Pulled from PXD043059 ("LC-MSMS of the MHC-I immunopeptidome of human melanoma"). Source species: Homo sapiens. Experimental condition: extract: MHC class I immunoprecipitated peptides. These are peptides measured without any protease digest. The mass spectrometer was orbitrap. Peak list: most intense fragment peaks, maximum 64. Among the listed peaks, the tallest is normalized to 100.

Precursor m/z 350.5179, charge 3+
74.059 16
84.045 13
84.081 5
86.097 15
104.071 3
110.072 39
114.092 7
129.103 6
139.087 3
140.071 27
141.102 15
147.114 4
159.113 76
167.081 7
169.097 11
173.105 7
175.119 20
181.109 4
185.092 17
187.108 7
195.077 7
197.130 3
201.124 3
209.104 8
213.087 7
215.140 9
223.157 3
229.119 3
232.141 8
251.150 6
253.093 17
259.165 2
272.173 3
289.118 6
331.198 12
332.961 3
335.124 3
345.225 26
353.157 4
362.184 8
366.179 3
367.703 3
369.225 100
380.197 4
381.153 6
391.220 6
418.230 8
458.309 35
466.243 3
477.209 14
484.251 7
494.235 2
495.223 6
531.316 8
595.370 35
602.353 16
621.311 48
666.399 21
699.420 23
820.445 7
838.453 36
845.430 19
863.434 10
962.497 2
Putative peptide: SVELHDPPR (firm)
Modifications: none | Molecular formula: C45H72N14O15 | Error: +1.6 ppm | Explained intensity: 51% | Bonds covered: 8 of 8 | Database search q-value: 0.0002 | Source protein: AF4/FMR2 family member 2 (AFF2, P51816) | Precursor neutral mass: 1048.532 Da | Order not shown by the fragments: none
Peak annotations: 84.05: Imm-E-H2O | 86.10: Imm-L/I | 110.07: Imm-H | 159.11: a2+ | 169.10: b2-H2O+ | 175.12: y1+ | 185.09: internal-DP-CO | 187.11: b2+ | 201.12: internal-VE-CO | 213.09: internal-DP | 223.16: internal-LH-CO | 229.12: internal-VE | 251.15: internal-LH | 253.09: internal-HD | 272.17: y2+ | 366.18: internal-LHD | 367.70: y6++ | 369.23: y3+ | 466.24: y4-H2O+ | 484.25: y4+ | 495.22: internal-ELHD | 621.31: y5+ | 845.43: y7-H2O+ | 863.43: y7+ | 962.50: y8+